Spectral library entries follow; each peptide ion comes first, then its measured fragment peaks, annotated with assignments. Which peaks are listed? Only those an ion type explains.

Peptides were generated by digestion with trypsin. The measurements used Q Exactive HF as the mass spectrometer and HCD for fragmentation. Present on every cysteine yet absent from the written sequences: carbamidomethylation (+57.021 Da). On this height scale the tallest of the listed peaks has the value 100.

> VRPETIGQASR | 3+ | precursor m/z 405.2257
120.081	14	b2-NH3++
158.092	6	y1-NH3
175.119	22	y1
239.150	14	b2-NH3
256.176	14	b2
262.151	10	y2
333.188	31	y3
444.219	14	y4-NH3
454.277	6	a4
461.246	17	y4
482.271	26	b4
501.241	12	y5-NH3
518.267	100	y5
555.325	16	a5
565.309	34	b5-H2O
583.319	66	b5
668.410	9	a6
696.406	7	b6
753.421	5	b7
Match confidence: very strong, 99%

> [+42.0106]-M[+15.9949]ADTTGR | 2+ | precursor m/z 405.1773
131.082	6	int(TG-CO)
141.066	3	int(TG-H2O)
158.092	9	y1-NH3
159.077	7	int(TG)
162.058	12	a1
175.119	32	y1
190.053	90	b1
215.114	6	y2-NH3
232.141	7	y2
233.096	4	a2
266.130	5	y5-H2O++
312.119	4	b3-CH4SO
316.162	8	y3-NH3
333.188	6	y3
373.177	17	parent-CH4SO++
416.225	3	y4-H2O
417.209	4	y4-NH3
434.236	58	y4
531.252	5	y5-H2O
532.237	4	y5-NH3
549.263	51	y5
602.290	7	y6-H2O
620.300	100	y6
Match confidence: very strong, 99%